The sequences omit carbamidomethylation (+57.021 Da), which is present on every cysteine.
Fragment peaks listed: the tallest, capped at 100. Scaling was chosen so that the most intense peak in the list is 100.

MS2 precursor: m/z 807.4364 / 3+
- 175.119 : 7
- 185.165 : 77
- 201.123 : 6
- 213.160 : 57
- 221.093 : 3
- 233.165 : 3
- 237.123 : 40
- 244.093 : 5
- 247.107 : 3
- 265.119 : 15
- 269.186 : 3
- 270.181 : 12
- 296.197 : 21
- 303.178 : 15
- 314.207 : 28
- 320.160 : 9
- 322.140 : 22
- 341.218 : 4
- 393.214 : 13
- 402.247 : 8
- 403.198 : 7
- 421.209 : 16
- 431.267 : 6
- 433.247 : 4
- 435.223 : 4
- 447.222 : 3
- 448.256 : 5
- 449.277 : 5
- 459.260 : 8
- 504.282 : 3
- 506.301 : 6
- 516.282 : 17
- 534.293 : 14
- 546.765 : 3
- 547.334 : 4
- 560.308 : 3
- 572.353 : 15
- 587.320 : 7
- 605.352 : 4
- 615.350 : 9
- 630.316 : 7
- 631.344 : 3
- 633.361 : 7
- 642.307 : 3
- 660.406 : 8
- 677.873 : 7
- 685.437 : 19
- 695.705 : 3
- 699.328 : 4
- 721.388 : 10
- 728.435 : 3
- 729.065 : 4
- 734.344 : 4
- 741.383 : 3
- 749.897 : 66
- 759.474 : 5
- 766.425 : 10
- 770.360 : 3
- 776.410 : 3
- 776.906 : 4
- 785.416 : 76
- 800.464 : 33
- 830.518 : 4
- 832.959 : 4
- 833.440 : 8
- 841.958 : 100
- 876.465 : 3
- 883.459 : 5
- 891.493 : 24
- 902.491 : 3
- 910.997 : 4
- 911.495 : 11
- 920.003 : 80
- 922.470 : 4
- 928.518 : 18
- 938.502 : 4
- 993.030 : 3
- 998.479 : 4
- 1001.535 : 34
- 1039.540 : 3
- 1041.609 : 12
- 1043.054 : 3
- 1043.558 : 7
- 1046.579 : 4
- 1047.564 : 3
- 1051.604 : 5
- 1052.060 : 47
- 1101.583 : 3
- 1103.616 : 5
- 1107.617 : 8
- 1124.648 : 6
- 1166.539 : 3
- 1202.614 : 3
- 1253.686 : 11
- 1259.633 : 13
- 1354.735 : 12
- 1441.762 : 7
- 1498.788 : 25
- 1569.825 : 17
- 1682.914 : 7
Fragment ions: none
Assignment: unidentified

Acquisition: The sample: organism: Synechococcus; treatment: cyanophage infection. The proteins had been digested by trypsin. Spectra were recorded on Q Exactive using HCD fragmentation.